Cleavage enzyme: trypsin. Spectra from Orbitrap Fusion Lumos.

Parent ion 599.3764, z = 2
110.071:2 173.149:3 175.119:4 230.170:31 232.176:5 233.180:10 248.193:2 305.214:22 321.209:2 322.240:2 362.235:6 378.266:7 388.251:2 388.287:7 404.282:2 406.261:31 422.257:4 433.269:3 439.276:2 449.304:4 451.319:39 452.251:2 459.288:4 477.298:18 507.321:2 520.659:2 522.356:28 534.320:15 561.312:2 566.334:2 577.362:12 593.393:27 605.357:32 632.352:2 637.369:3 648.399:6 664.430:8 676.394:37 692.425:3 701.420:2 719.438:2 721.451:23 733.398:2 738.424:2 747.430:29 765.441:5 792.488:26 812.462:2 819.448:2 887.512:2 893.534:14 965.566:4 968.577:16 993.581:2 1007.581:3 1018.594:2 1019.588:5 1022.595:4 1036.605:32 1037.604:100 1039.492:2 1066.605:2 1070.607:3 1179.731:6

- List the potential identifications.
  (+304.21)-TAGAAAK(+304.21) [99%]

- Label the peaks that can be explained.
  451.319 (y1); 522.356 (y2); 593.393 (y3); 664.430 (y4); 721.451 (y5); 792.488 (y6); 406.261 (b1); 477.298 (b2); 534.320 (b3); 605.357 (b4); 676.394 (b5); 747.430 (b6); 459.288 (b2-H2O); 378.266 (a1); 449.304 (a2); 577.362 (a4); 648.399 (a5); 719.438 (a6); 305.214 (intact tag)

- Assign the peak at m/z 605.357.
  m/z 605.357 is identified as b4, representing the first 4 residues (TAGA), charge 1+.

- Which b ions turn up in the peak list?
  b1, b2, b3, b4, b5 and b6.